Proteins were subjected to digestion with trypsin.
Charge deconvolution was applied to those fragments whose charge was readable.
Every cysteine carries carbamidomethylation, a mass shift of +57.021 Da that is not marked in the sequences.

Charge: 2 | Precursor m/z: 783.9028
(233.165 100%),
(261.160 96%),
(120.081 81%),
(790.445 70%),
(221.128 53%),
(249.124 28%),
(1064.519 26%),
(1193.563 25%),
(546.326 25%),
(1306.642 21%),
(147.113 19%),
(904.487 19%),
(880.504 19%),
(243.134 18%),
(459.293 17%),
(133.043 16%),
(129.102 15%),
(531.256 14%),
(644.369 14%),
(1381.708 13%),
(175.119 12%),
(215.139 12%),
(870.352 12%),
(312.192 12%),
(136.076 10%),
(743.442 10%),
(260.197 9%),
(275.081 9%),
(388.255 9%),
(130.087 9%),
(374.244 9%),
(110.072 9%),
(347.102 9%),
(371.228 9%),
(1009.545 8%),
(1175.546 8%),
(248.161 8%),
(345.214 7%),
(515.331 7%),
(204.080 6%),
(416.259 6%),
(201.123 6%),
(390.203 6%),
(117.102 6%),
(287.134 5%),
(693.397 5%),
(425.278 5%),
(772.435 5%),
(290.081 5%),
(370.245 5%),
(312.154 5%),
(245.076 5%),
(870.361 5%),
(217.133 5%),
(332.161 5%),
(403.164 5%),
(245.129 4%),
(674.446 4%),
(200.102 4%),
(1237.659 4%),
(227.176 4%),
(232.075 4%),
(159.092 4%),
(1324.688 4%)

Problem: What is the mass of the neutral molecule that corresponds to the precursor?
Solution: From (m/z − 1.00728) × 2 we get 1565.791 Da.

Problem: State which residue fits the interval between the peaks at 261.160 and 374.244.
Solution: The observed gap, 113.084, agrees with the residue mass of leucine or isoleucine (L/I), 113.084.

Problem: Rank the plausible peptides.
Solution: IFLECNPFSAQLK
Conf.: 99%
Close rivals: none

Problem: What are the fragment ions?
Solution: y1 at 147.113, y2 at 260.197, y3 at 388.255, y4 at 459.293, y5 at 546.326, y6 at 693.397, y7 at 790.445, y8 at 904.487, y9 at 1064.519, y10 at 1193.563, y11 at 1306.642, b2 at 261.160, b3 at 374.244, y1-18 at 129.102, y1-17 at 130.087, y3-18 at 370.245, y3-17 at 371.228, y7-18 at 772.435, y10-18 at 1175.546, a2 at 233.165, AQ internal at 200.102, LE-28 internal at 215.139, PF-28 internal at 217.133, LE internal at 243.134, PF internal at 245.129, CN internal at 275.081, SAQ internal at 287.134, EC internal at 290.081, PFS internal at 332.161, FLE internal at 390.203, LEC internal at 403.164, PFSAQ internal at 531.256, imm F at 120.081, imm C(cam) at 133.043

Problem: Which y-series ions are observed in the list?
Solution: y1, y2, y3, y4, y5, y6, y7, y8, y9, y10 and y11.

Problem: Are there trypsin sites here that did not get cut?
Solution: None present.

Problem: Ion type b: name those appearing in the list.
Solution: b2 and b3.

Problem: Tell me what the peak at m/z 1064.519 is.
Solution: The m/z 1064.519 peak is y9, meaning the last 9 residues (CNPFSAQLK), charge 1+.